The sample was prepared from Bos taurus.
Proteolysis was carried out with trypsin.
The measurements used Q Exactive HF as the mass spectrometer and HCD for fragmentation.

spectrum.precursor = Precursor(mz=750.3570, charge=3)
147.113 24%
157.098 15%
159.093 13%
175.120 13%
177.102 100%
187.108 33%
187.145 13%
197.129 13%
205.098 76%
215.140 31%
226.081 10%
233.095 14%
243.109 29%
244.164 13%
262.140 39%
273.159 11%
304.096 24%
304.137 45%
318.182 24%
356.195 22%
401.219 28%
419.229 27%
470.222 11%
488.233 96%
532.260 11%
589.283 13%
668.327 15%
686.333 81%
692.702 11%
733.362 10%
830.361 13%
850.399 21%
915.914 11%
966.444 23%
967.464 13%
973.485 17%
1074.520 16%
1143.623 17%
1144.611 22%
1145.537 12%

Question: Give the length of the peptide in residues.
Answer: It contains 21 residues.

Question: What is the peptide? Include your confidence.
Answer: GFITMALNSCHTSSLPTPEDK
Match probability: 99%

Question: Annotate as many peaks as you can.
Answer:
- y1, 147.113
- a2, 177.102
- internal-IT-CO, 187.145
- internal-IT-H2O, 197.129
- b2, 205.098
- internal-IT, 215.140
- internal-TM, 233.095
- y2, 262.140
- b3, 318.182
- b4-H2O, 401.219
- b4, 419.229
- y4-H2O, 470.222
- y4, 488.233
- b5-H2O, 532.260
- y5, 589.283
- y6-H2O, 668.327
- y6, 686.333
- y16^2, 850.399
- y17^2, 915.914
- y18^2, 966.444
- y9, 973.485
- y10, 1074.520